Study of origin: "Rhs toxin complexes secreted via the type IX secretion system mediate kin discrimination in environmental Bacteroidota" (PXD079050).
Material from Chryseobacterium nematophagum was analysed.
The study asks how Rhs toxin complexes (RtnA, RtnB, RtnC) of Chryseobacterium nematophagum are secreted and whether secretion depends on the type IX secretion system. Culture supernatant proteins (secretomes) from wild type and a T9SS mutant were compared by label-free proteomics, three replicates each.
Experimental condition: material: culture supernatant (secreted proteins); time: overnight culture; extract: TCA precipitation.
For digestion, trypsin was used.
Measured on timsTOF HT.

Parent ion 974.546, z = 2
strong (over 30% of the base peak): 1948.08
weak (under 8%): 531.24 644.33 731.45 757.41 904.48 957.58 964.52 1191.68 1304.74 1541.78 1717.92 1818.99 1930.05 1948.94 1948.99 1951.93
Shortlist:
- TKDGELLFSNIDLNLKK | fairly high
Mods: none
Calculated monoisotopic mass: 1947.0677 Da
Share of listed intensity explained: 86%
Bond coverage: 5 of 16
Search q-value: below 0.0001
Source protein: Probable ATP-binding protein YbiT (D1631_01175, A0A3M7LGC0)
Neutral mass: 1947.077 Da
Ions assigned: 531.24 [b5], 644.33 [b6], 757.41 [b7], 904.48 [b8], 957.58 [y8], 1191.68 [y10], 1304.74 [y11], 1948.08 [parent]